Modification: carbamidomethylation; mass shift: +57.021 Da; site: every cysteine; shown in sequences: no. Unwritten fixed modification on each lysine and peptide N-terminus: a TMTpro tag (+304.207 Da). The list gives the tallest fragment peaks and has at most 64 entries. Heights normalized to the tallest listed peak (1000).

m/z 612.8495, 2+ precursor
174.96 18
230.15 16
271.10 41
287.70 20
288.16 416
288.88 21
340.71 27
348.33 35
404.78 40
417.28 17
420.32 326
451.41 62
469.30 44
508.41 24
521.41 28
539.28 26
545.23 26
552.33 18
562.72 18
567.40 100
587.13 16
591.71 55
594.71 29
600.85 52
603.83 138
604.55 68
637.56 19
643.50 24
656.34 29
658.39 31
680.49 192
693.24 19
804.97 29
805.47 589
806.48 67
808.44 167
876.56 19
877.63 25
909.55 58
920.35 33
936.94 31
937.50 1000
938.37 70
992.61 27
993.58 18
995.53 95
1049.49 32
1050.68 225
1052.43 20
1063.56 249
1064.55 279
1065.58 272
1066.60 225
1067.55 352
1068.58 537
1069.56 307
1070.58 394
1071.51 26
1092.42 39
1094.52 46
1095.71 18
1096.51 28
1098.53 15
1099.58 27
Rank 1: DFLQELR (0.99)
Molecular formula: C49[13C]7H90N12[15N]2O16; Precursor error: +0.8 ppm; Cleavages seen: 6 of 6; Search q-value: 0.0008; Source protein: Rootletin (Crocc, Q8CJ40); Location: 1506-1512; Taxon: Mus musculus; Measured neutral mass: 1223.684 Da
Assigned peaks: y2 at 288.16, y3 at 417.28, b1 at 420.32, a2 at 539.28, y4 at 545.23, b2 at 567.40, p-H2O++ at 603.83, y5 at 658.39, b3 at 680.49, y6 at 805.47, y6 M+1 at 806.48, b4 at 808.44, a5 at 909.55, b5 at 937.50, b5 M+1 at 938.37, b6 at 1050.68

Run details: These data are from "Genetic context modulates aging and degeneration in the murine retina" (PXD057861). The sample material stems from Mus musculus. Recorded for this sample: material: retina; mixed conditions: nine mouse strains at 4, 12 and 18 months, both sexes, plus pooled carrier channel. The protease here was trypsin. Acquired on Orbitrap Eclipse with CID. Low-resolution MS/MS; allow 0.5 m/z on fragment masses.